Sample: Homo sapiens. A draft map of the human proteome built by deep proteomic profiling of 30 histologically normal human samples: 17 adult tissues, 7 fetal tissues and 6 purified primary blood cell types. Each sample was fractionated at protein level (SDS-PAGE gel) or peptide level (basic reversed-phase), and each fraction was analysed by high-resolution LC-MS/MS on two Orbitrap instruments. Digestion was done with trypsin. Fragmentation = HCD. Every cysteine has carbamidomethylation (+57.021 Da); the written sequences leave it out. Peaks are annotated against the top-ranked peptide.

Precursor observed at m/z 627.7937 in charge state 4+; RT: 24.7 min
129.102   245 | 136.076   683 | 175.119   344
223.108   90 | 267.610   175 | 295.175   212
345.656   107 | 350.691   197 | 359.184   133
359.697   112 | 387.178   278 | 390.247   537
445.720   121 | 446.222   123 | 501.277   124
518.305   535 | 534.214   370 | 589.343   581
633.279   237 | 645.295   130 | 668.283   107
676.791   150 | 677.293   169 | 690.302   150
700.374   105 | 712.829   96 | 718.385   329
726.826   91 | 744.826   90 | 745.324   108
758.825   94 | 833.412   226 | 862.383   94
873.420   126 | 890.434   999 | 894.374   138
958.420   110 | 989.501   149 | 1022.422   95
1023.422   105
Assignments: 175.119 (y1); 390.247 (y3); 518.305 (y4); 589.343 (y5); 295.175 (y5++); 718.385 (y6); 359.697 (y6++); 833.412 (y7); 890.434 (y8); 445.720 (y8++); 989.501 (y9); 501.277 (y4-NH3); 700.374 (y6-H2O); 350.691 (y6-H2O++); 136.076 (Imm-Y); 446.222 (y8++ isotope)
Candidates: {"HQ[Deamidated]GVMVGMGQKDSYVGDEAQSKR": "low, 55%", "HQGVMVGMGQ[Deamidated]KDSYVGDEAQSKR": "very low, 30%", "HQGVMVGMGQKDSYVGDEAQSKR isolated at M+1": "very low, 5%"}